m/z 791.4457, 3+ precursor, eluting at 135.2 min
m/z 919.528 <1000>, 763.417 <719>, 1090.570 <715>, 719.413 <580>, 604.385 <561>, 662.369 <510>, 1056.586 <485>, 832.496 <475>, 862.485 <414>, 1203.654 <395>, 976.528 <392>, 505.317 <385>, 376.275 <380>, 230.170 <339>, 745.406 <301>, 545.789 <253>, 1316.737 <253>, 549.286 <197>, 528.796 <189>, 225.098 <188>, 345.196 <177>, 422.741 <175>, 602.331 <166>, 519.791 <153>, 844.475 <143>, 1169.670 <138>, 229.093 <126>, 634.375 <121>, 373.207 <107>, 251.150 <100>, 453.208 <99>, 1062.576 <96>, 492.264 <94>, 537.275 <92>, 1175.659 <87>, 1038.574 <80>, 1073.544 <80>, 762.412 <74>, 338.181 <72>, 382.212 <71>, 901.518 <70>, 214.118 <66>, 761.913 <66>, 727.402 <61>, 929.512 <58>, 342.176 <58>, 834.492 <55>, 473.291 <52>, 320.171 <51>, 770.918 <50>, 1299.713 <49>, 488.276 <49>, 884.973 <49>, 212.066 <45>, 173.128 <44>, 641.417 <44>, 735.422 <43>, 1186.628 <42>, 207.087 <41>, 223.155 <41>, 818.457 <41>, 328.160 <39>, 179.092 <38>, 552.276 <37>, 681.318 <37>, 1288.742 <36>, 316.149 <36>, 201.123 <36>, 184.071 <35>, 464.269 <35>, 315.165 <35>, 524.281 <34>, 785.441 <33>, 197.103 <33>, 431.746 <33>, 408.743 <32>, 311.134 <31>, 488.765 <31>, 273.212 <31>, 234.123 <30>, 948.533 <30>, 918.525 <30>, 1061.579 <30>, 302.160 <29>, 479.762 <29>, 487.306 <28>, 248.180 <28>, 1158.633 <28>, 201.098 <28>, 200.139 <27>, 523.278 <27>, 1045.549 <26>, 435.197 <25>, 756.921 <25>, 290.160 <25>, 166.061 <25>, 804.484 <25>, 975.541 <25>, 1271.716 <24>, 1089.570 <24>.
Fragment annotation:
919.53 y6
763.42 b5
1090.57 b8
719.41 y4
604.39 y3
662.37 b4
1056.59 y7
832.50 y5
862.49 b6
1203.65 b9
976.53 b7
505.32 y2
376.28 y1
230.17 cleaved tag
745.41 b5-H2O
1316.74 b10
549.29 b3
528.80 y7²⁺
225.10 internal-HS
345.20 b1
519.79 y7-H2O²⁺
844.48 b6-H2O
1169.67 y8
229.09 internal-NN
634.38 a4
251.15 internal-LH
453.21 internal-HSID
1062.58 a8
492.26 b2
1175.66 a9
1038.57 y7-H2O
1073.54 b8-NH3
762.41 b12-H2O²⁺ iso1
338.18 internal-LHS
901.52 y6-H2O
214.12 internal-VN
761.91 b12-H2O²⁺
727.40 b11²⁺
342.18 internal-NNL
834.49 a6
320.17 internal-LHS-H2O
770.92 b12²⁺
1299.71 b10-NH3
884.97 b14²⁺
173.13 internal-TV-CO
735.42 a5
1186.63 b9-NH3
207.09 internal-HS-H2O
223.16 internal-LH-CO
818.46 b13-H2O²⁺
328.16 internal-VNN
1288.74 a10
316.15 internal-SID
201.12 internal-TV
464.27 a2
315.17 internal-TVN
785.44 precursor-H2O³⁺
197.10 internal-HS-CO
948.53 a7
487.31 y2-H2O
201.10 internal-NN-CO
Putative peptide: [TMT6plex]-DFGLTVNNLLHSIDVEK[TMT6plex]
How sure: 99%
Chemical formula: C101[13C]8H176N24[15N]2O32 | Precursor mass error: -0.0 ppm | Backbone bonds with an ion: 16 of 16 | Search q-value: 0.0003 | Protein match: Calcyclin-binding protein (Dmel\CG3226, Q9W3Y3) | Location: 117-133 | Organism: Drosophila melanogaster | Neutral mass: 2371.315 Da

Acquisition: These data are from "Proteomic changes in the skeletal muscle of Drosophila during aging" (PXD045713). The sample derives from Drosophila melanogaster. Recorded for this sample: run type: fraction series; strain: w1118; material: thorax (skeletal muscle), male; mixed conditions: age 1 week and 8 weeks; fraction: 3. The protein sample was treated with trypsin for digestion. Tandem mass spectra were obtained on Orbitrap Fusion by means of HCD fragmentation.